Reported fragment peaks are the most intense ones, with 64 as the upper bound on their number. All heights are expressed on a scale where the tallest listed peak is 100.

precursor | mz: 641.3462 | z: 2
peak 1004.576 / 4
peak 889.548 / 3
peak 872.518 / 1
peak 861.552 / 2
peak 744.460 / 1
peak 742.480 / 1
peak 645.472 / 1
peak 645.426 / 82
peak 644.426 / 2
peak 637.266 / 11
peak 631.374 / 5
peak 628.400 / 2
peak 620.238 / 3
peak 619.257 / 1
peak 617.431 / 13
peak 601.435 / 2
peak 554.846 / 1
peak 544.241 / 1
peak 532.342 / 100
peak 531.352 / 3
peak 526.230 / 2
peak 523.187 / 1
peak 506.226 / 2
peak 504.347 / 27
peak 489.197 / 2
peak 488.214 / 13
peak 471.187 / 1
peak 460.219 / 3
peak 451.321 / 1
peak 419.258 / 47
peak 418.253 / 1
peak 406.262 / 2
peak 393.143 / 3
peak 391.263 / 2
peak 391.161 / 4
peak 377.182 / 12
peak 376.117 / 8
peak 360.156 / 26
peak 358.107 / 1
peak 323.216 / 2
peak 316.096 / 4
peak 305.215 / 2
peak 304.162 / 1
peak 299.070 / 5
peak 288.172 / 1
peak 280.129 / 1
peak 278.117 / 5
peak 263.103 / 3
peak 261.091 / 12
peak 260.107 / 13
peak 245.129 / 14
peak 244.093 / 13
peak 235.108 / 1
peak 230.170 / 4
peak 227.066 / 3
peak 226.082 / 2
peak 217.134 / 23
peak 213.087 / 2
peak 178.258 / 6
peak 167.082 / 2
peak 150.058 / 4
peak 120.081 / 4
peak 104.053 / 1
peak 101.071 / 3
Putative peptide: [TMTpro]-NIIPFDQM (confident)
Formula: C52[13C]7H93N11[15N]2O16S; Monoisotopic mass: 1280.6759 Da; Error: +1.5 ppm; Intensity explained: 86%; Bonds covered: 7 of 7; Taxon: Mus musculus; Precursor neutral mass: 1280.678 Da; Cleavage: one end was not made by the enzyme; Order not fixed by the main ion series: none
Explained peaks: 150.058 is y1, 278.117 is y2, 393.143 is y3, 637.266 is y5, 419.258 is b1, 532.342 is b2, 645.426 is b3, 742.480 is b4, 889.548 is b5, 1004.576 is b6, 260.107 is y2-H2O, 261.091 is y2-NH3, 376.117 is y3-NH3, 523.187 is y4-NH3, 619.257 is y5-H2O, 620.238 is y5-NH3, 628.400 is b3-NH3, 872.518 is b5-NH3, 391.263 is a1, 504.347 is a2, 617.431 is a3, 861.552 is a5, 217.134 is internal-PF-CO, 235.108 is internal-FD-CO, 244.093 is internal-DQ, 245.129 is internal-PF, 263.103 is internal-FD, 360.156 is internal-PFD, 391.161 is internal-FDQ, 488.214 is internal-PFDQ, 101.071 is immonium Q, 104.053 is immonium M, 120.081 is immonium F, 305.215 is intact tag

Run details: Sample source (organism): Mus musculus. Proteins were cut into peptides with trypsin. Measured on Orbitrap Fusion Lumos (HCD).